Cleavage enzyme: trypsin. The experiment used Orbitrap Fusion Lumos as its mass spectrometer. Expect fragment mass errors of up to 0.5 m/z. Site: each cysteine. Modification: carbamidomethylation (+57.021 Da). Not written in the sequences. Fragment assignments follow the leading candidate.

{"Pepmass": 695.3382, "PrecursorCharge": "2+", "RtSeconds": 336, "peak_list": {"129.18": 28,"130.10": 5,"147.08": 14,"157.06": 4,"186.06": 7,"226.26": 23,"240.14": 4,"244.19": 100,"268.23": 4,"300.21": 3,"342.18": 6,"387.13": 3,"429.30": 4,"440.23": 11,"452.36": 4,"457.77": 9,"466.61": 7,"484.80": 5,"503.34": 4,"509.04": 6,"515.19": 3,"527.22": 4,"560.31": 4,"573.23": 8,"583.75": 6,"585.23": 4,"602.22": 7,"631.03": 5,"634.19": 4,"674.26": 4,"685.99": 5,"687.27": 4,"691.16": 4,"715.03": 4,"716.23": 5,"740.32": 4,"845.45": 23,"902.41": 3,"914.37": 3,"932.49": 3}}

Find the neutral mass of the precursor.
Computed: 1388.662 Da. Method: (m/z − 1.00728) × 2.

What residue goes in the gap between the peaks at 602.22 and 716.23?
Taking the difference yields 114.01, in agreement with asparagine (N), residue mass 114.04.

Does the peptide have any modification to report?
None.

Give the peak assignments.
y1 +K	147.08
y2 +P	244.19
y4 +PV	440.23
y6 +FS	674.26
y8 +GN	845.45
y11++ +DGK	573.23
b6	602.22
b7 +N	716.23
y1-H2O	129.18
y2-H2O	226.26
b3-H2O	342.18
b6-NH3	585.23

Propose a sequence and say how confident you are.
EDDGKGNFSPVPK (99%)

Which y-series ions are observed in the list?
y1, y2, y4, y6, y8 and y11.

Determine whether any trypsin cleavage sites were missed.
After K5; 1 in total.

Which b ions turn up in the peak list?
b6 and b7.

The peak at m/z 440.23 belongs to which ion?
m/z 440.23, ion y4, the last 4 residues (PVPK), charge 1+.